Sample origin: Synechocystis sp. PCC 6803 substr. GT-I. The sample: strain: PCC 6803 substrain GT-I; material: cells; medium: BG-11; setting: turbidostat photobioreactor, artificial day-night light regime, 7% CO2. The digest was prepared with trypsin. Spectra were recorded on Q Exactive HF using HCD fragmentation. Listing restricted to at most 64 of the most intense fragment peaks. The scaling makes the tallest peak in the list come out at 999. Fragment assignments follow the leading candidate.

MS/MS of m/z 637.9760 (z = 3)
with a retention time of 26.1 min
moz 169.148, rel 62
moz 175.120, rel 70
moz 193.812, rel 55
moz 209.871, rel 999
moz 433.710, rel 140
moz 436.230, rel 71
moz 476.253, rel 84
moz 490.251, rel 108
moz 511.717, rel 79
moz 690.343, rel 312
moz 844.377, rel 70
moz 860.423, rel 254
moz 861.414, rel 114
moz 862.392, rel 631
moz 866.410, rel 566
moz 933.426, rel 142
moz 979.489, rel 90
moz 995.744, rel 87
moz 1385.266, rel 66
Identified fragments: 175.120: y1 +R; 690.343: y6; 862.392: y8 +GD; 933.426: y9 +A; 866.410: b9; 433.710: b9 2+; 979.489: b10 +L; 490.251: b10 2+; 844.377: y8-H2O; 436.230: VAHQ internal
Best candidate: SAVAHQTGNLAGDSAN[+0.9840]Q[+0.9840]LR - 0.85
Precursor error: -1.1 ppm
Share of listed intensity explained: 55%
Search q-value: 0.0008
Species: Synechocystis sp.
Measured neutral mass: 1910.906 Da